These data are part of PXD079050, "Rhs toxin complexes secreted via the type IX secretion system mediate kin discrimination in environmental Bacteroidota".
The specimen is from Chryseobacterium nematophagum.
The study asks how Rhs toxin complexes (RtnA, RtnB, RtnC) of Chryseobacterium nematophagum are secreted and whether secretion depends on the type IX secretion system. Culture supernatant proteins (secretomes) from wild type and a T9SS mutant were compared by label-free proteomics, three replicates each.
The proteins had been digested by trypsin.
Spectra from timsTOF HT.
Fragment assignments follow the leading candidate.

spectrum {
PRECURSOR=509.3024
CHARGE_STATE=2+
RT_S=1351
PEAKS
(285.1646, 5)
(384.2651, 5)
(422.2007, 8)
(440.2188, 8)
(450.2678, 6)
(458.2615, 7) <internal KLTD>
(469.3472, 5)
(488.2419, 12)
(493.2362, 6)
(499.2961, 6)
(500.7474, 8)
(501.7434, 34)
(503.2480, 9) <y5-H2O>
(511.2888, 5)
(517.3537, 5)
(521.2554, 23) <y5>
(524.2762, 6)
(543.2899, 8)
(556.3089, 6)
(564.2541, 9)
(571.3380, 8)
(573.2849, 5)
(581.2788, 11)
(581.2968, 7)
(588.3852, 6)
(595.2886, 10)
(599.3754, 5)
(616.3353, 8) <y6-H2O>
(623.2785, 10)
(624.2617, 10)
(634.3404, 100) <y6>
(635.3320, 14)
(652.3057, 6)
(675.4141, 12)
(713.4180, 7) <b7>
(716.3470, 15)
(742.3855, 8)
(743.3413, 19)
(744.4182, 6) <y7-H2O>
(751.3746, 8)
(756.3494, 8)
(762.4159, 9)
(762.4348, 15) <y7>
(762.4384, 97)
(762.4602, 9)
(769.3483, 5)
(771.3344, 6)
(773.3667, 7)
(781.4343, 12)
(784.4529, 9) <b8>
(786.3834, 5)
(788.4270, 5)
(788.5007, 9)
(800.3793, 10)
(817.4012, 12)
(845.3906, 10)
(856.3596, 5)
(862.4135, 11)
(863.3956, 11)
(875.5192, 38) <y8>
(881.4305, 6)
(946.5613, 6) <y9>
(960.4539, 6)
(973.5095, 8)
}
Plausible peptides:
#1 AAIKLTDASK - almost certain
Mods: none; Chemical formula: C44H80N12O15; Calculated mass: 1016.5866 Da; Explained intensity: 29%; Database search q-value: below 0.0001; Neutral mass: 1016.590 Da; Residues whose order the peaks leave open: T6-D7, S9-K10